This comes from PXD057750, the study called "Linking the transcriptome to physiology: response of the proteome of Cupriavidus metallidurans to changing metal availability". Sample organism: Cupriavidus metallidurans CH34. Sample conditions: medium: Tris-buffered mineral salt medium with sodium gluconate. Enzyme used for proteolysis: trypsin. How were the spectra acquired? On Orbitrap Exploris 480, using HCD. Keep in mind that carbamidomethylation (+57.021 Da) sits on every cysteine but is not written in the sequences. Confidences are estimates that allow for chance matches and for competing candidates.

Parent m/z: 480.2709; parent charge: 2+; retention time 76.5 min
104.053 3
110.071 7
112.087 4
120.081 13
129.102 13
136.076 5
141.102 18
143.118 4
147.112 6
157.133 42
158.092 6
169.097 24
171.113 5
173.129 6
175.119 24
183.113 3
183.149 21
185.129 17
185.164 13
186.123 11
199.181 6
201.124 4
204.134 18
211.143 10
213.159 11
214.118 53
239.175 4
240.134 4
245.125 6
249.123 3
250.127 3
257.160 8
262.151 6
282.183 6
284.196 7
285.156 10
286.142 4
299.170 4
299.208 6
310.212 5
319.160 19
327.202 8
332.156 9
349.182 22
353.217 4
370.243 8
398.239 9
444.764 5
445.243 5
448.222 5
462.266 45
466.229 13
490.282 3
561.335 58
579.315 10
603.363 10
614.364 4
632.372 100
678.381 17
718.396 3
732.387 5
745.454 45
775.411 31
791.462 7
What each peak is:
* 175.119 = y_1
* 490.282 = y_4
* 603.363 = y_5
* 718.396 = y_6
* 775.411 = y_7
* 185.129 = b_2
* 158.092 = y_1-17
* 157.133 = a_2
* 104.053 = imm M
* 112.087 = imm R-17
Possible identities:
* AIGDLMLAR (prob. 99%)
Modified residues: none
Molecular formula: C41H74N12O12S
Theoretical neutral mass: 958.5270 Da
Precursor error: +0.3 ppm
Intensity explained: 17%
Cleavages seen: 5 of 8
Neutral mass: 958.527 Da
Probably co-isolated: GGVLAVLSSR (2+), giving b_3 214.118, y_2 262.151, b_4 327.202, y_3 349.182, b_5 398.239, y_4 462.266, y_5 561.335, y_6 632.372, y_7 745.454